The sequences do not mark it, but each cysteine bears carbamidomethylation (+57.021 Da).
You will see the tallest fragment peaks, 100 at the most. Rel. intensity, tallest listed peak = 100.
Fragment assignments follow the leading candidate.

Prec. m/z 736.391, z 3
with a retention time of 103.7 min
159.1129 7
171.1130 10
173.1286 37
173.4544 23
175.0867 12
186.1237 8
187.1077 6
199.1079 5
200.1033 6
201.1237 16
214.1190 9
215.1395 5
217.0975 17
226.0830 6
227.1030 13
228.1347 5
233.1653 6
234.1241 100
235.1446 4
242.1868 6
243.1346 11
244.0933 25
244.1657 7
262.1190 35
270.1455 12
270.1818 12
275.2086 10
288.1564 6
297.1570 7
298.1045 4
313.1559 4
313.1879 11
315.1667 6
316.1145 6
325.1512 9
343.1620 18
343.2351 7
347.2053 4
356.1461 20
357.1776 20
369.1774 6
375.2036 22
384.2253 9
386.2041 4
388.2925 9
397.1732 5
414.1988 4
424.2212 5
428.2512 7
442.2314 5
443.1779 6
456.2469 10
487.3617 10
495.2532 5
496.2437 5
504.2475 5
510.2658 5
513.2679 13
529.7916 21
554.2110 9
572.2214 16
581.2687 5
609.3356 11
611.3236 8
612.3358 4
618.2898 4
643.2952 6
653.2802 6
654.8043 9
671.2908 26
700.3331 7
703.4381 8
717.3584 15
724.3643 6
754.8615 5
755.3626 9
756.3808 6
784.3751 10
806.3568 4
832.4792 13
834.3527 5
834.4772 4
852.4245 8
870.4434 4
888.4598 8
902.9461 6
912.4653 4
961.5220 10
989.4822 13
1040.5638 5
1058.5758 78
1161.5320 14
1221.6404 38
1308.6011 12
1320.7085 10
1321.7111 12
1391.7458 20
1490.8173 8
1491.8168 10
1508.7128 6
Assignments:
275.2086  y2 +KK
388.2925  y3 +L
487.3617  y4 +V
703.4381  y6 +SE
832.4792  y7 +E
961.5220  y8 +E
1058.5758  y9 +P
529.7916  y9(2+)
1221.6404  y10 +Y
611.3236  y10(2+)
1320.7085  y11 +V
1391.7458  y12 +A
1490.8173  y13 +V
262.1190  b2 +NF
375.2036  b3 +I
504.2475  b4 +E
618.2898  b5 +N
717.3584  b6 +V
1040.5638  y9-18
700.3331  b6-17
870.4434  b8-17
234.1241  a2
347.2053  a3
270.1818  VVA internal
313.1879  NVV internal
325.1512  ENV-18 internal
343.1620  ENV internal
356.1461  PEE internal
357.1776  IEN internal
384.2253  NVVA internal
442.2314  ENVV internal
443.1779  PEES internal
456.2469  IENV internal
572.2214  PEESE internal
671.2908  PEESEV internal
1321.7111  y11 iso1
1491.8168  y13 iso1
Best match: NFIENVVAVYPEESEVLKK (99%)
PTMs: none
Formula: C101H159N23O32
Calculated monoisotopic mass: 2206.1522 Da
Explained intensity: 54%
Cleavages seen: 15 of 18
Taxon: Fusobacterium nucleatum
Measured neutral mass: 2206.151 Da
Residues whose order the peaks leave open: N1-F2, S14-E15

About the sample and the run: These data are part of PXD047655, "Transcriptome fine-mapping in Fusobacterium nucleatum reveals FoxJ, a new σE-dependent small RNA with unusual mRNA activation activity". Sample organism: Fusobacterium nucleatum subsp. nucleatum ATCC 23726. The digest was prepared with trypsin. Fragmentation was carried out by HCD, with Orbitrap Fusion as the instrument.